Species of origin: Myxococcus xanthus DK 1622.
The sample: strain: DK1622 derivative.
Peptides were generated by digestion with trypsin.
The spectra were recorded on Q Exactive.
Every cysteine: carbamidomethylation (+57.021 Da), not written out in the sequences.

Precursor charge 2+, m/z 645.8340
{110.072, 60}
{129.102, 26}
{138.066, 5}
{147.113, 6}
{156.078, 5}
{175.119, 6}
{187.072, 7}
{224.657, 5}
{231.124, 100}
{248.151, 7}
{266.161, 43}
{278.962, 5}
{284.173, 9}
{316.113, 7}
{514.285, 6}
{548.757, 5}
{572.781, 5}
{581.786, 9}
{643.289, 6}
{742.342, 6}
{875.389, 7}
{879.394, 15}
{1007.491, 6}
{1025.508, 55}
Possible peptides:
* KHPEADVMVHK | very high, 99%
Chemical formula: C56H91N17O16S
Precursor mass error: -1.2 ppm
Matched intensity: 60%
Bonds covered: 5 of 10
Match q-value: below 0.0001
Protein match: Glutamate--tRNA ligase (gltX, Q1D8Y1)
Position in protein: 255-265
Precursor neutral mass: 1289.653 Da
Fragment matches: 110.072 is imm. H, 129.102 is y1-H2O, 147.113 is y1, 187.072 is internal-AD, 248.151 is b2-H2O, 266.161 is b2, 284.173 is y2, 316.113 is internal-EAD, 514.285 is y4, 572.781 is b10(2+), 581.786 is y10(2+), 1007.491 is b9, 1025.508 is y9